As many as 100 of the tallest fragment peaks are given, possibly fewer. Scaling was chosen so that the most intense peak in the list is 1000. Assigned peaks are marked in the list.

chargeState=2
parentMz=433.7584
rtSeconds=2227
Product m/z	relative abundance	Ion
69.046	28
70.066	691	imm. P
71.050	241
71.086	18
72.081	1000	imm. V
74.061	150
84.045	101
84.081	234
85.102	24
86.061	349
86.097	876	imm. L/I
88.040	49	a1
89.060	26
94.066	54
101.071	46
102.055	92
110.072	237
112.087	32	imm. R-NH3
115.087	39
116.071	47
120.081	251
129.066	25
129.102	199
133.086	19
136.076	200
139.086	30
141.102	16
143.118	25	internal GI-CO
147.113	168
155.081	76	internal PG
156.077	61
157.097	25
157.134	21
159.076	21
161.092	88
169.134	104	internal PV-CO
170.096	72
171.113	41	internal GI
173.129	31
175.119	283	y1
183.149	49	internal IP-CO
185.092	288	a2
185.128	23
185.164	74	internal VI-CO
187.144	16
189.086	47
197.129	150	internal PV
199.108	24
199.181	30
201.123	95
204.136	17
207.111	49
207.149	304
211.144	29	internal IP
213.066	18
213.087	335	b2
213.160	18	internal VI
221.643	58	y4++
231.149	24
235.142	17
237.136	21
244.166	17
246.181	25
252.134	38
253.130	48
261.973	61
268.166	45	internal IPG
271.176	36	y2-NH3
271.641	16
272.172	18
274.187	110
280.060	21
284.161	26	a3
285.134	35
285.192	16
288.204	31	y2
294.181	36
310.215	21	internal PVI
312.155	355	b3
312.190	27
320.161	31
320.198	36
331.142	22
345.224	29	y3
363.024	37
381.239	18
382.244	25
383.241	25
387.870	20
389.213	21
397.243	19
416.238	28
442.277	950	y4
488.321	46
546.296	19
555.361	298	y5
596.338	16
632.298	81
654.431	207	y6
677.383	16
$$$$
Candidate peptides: {"DPVIPGIR": "firm, 99%"}
Modifications: none; Monoisotopic mass: 865.5022 Da; Precursor mass error: +0.1 ppm; Residues whose order the peaks leave open: D1-P2

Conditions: Sample species: Canis lupus familiaris. The sample: material: secretome (conditioned medium) of adipose-derived mesenchymal stem cells; medium: DMEM low glucose. Digestion was done with trypsin. Instrument of acquisition: Q Exactive Plus.